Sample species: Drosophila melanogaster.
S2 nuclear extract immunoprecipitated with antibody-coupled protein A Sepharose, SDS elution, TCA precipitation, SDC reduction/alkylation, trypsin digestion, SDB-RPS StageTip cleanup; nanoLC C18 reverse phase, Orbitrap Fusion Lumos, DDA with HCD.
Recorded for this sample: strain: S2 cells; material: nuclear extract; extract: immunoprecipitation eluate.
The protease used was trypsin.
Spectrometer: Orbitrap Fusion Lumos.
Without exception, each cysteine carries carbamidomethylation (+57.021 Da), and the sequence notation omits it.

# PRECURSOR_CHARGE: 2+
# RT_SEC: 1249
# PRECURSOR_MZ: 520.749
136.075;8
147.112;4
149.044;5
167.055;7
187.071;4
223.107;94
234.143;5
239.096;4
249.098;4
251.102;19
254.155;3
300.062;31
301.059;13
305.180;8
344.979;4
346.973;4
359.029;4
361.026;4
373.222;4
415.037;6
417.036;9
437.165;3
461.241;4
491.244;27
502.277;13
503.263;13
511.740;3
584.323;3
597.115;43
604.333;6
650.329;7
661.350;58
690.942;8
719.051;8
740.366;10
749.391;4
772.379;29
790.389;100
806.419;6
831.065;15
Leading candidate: SYEGIGEASK, probability 0.99
Modified residues: none | Formula: C44H69N11O18 | Calculated mass: 1039.4822 Da | Bond coverage: 7 of 9 | From protein: Transmembrane emp24 domain-containing protein bai (bai, Q8SXY6) | Residues: 121-130 | Taxon: Drosophila melanogaster | Observed mass: 1039.483 Da | Order not shown by the fragments: S1-Y2, G6-E7
Assigned peaks: 136.075 (imm. Y), 147.112 (y1), 187.071 (internal EG), 223.107 (a2), 234.143 (y2), 251.102 (b2), 305.180 (y3), 437.165 (b4), 491.244 (y5), 511.740 (prec-H2O(2+)), 604.333 (y6), 661.350 (y7), 772.379 (y8-H2O), 790.389 (y8)